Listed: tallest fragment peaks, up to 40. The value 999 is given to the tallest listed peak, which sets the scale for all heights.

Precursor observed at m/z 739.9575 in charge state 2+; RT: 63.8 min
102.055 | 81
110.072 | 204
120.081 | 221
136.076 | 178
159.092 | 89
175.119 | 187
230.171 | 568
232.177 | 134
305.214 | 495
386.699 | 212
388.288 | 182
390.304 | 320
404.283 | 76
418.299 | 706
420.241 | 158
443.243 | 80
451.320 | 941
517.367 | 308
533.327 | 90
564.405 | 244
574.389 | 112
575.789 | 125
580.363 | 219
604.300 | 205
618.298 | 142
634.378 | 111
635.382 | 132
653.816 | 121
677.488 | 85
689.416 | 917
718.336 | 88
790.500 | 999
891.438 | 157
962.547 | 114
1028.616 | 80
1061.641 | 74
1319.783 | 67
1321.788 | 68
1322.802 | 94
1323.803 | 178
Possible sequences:
* [TMTpro]-LVGDPLEK[TMTpro] (99%)
Mods: a TMTpro tag on the N-terminus and a TMTpro tag on K8; Elemental formula: C55[13C]14H117N11[15N]4O19; Error: +0.2 ppm; Matched intensity: 55%; Bond coverage: 6 of 7; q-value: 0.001
Assigned peaks:
451.320,y1
580.363,y2
790.500,y4
962.547,y6
418.299,b1
517.367,b2
574.389,b3
689.416,b4
390.304,a1
102.055,imm E
305.214,intact tag

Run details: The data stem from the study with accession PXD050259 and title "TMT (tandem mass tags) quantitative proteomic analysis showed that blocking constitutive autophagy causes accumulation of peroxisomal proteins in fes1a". The biological material was derived from Arabidopsis thaliana. Sample details: material: seedlings; medium: MS solid medium. Digestion: trypsin. Data were collected with HCD fragmentation on Q Exactive HF.